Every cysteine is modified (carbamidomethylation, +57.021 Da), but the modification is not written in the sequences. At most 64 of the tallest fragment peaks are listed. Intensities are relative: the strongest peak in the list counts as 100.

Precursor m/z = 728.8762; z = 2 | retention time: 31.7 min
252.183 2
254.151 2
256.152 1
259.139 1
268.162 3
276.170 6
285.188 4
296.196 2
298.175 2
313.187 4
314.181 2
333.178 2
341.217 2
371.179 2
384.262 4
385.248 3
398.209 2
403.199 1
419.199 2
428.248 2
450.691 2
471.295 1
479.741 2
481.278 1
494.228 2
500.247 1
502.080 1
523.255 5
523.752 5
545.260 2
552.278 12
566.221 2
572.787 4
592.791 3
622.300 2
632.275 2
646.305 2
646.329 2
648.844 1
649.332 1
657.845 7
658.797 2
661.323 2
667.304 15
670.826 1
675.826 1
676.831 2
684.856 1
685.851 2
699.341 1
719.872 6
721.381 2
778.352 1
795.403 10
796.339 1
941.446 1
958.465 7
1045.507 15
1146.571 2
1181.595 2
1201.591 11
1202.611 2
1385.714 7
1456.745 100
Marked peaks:
* 276.170 = y2
* 552.278 = y4
* 667.304 = y5
* 795.403 = y6
* 398.209 = y6++
* 958.465 = y7
* 479.741 = y7++
* 1045.507 = y8
* 523.255 = y8++
* 572.787 = y9++
* 1201.591 = y10
* 657.845 = y11++
* 1385.714 = y12
* 313.187 = b4
* 1181.595 = b11
* 259.139 = y2-NH3
* 941.446 = y7-NH3
* 592.791 = y10-NH3++
* 648.844 = y11-H2O++
* 649.332 = y11-NH3++
* 684.856 = y12-NH3++
* 481.278 = b6-H2O
* 719.872 = precursor-H2O++
* 1456.745 = precursor
* 494.228 = int(SYKD)
* 523.752 = y8++ isotope
Best candidate: AALGVSYKDFETR
Confidence: high
Elemental formula: C65H101N17O21
Theoretical neutral mass: 1455.7358 Da
Matched intensity: 77%
Bonds covered: 10 of 12
Taxon: Caulobacter vibrioides
Neutral mass: 1455.738 Da
Order taken from the database: F10-E11, T12-R13

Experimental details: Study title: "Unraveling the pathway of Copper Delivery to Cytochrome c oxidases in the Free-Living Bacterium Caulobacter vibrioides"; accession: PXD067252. The sample derives from Caulobacter vibrioides NA1000. Sample details: strain: NA1000; material: whole cells. Protease: trypsin. What were the spectra measured on? timsTOF Pro.